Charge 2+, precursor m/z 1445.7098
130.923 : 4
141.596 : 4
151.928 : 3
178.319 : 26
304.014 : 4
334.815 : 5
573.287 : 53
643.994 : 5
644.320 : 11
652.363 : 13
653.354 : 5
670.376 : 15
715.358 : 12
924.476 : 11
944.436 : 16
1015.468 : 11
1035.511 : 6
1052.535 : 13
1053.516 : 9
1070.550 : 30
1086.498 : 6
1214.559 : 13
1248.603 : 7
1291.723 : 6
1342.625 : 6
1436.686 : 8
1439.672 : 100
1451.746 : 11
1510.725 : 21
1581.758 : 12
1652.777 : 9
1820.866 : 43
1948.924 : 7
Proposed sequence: ELLTNVGSGAGAPAAAAPGAGAAAGGDAAPAEEK 0.90
PTMs: none; Molecular formula: C121H196N36O46; Monoisotopic mass: 2889.4104 Da; Precursor mass error: -1.9 ppm; Bonds covered: 15 of 33; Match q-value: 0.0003; Neutral mass: 2889.405 Da; Stretches of unproven order: E1-V6, G7-A10, G11-A12, P13-A14, G19-A20, G21-A22, G25-D27, P30-K34
Assigned peaks: 573.287 [y5], 644.320 [y6 +A], 715.358 [y7 +A], 944.436 [y10 +GGD], 1015.468 [y11 +A], 1086.498 [y12 +A], 1214.559 [y14 +GA], 1342.625 [y16 +GA], 1439.672 [y17 +P], 1510.725 [y18 +A], 1581.758 [y19 +A], 1652.777 [y20 +A], 1820.866 [y22 +PA], 1948.924 [y24 +GA], 670.376 [b6], 1070.550 [b12], 1451.746 [b17], 652.363 [b6-18], 653.354 [b6-17], 924.476 [b10-18], 1052.535 [b12-18], 1053.516 [b12-17], 1436.686 [precursor-18(2+)]

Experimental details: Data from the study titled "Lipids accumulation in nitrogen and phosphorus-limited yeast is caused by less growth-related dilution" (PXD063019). The study's record names Yarrowia lipolytica and Rhodotorula toruloides. Sample conditions: strain: IFO0880; material: cells; method: label-free data-dependent acquisition, Orbitrap Fusion Lumos. The peptides result from digestion with trypsin. Peptide fragmentation: HCD.